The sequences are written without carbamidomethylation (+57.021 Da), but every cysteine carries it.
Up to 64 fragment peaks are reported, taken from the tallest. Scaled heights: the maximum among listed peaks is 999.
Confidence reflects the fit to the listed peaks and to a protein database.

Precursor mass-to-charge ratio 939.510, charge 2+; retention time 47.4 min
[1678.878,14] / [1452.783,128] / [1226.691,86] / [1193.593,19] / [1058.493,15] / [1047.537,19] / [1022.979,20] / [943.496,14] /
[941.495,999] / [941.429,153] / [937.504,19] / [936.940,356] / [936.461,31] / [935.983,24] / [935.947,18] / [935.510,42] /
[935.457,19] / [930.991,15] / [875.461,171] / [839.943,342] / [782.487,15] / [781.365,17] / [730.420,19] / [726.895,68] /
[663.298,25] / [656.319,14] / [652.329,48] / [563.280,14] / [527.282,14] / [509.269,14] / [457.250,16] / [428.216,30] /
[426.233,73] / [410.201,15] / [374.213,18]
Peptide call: KAPEPEPAFEILVNPAR [very likely, 90%]
PTMs: none; Chemical formula: C86H136N22O25; Matched intensity: 34%; Backbone bonds with an ion: 6 of 16; Residues whose order the peaks leave open: P3-E4, P5-E6, P7-E10, I11-V13, N14-R17
Annotation:
[1678.878,14] (y15) / [1452.783,128] (y13) / [1226.691,86] (y11) / [1193.593,19] (?) / [1058.493,15] (?) / [1047.537,19] (?) / [1022.979,20] (?) / [943.496,14] (?) /
[941.495,999] (?) / [941.429,153] (?) / [937.504,19] (?) / [936.940,356] (?) / [936.461,31] (?) / [935.983,24] (?) / [935.947,18] (?) / [935.510,42] (?) /
[935.457,19] (?) / [930.991,15] (precursor-17^2) / [875.461,171] (y16^2) / [839.943,342] (y15^2) / [782.487,15] (y7) / [781.365,17] (?) / [730.420,19] (?) / [726.895,68] (y13^2) /
[663.298,25] (?) / [656.319,14] (?) / [652.329,48] (b6) / [563.280,14] (?) / [527.282,14] (?) / [509.269,14] (?) / [457.250,16] (y4) / [428.216,30] (?) /
[426.233,73] (b4) / [410.201,15] (?) / [374.213,18] (?)

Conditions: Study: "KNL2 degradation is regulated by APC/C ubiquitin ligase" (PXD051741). Biological source: Arabidopsis thaliana. Sample details: extract: IgG bead affinity purification, in-gel tryptic digest. Digestion enzyme: trypsin. Acquisition was done on maXis.